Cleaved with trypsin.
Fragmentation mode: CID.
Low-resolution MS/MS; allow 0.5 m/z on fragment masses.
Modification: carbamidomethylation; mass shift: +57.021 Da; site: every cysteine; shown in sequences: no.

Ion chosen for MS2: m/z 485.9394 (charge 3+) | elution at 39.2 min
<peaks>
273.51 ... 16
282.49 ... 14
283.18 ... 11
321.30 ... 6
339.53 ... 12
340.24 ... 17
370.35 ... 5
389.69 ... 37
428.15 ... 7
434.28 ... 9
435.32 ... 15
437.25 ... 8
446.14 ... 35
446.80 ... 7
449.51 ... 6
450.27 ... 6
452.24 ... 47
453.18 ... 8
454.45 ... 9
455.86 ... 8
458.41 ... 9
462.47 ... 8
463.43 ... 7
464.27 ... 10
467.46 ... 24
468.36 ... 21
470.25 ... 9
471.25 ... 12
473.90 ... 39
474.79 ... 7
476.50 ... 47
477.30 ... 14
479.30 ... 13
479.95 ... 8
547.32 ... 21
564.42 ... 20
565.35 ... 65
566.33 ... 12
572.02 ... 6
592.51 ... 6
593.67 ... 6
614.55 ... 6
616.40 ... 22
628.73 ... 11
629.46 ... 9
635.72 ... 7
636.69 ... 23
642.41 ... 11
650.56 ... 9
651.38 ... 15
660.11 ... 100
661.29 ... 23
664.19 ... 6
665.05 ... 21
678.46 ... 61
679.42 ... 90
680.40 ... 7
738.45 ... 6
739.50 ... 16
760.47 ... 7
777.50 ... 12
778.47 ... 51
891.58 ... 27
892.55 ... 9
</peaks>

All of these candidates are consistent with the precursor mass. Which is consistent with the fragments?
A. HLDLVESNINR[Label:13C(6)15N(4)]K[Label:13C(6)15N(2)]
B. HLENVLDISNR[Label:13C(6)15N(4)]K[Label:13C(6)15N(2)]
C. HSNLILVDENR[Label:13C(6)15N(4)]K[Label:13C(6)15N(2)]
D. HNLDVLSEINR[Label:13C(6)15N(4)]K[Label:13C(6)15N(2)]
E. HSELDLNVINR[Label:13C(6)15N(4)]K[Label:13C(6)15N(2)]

Which one? C, HSNLILVDENR[Label:13C(6)15N(4)]K[Label:13C(6)15N(2)].

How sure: almost certain, 99%
Peaks accounted for:
y2	321.30
y6^2+ or b7^2+	389.69
b4-H2O	434.28
y3	435.32
y7^2+	446.14
b4	452.24
b4 M+1	453.18
b5-H2O or y4-NH3	547.32
y4	564.42
b5	565.35
b5 M+1	566.33
y10^2+	616.40
b11-H2O^2+	642.41
y11^2+	660.11
b6	678.46
y5	679.42
y5 M+1	680.40
b7	777.50
y6	778.47
y7	891.58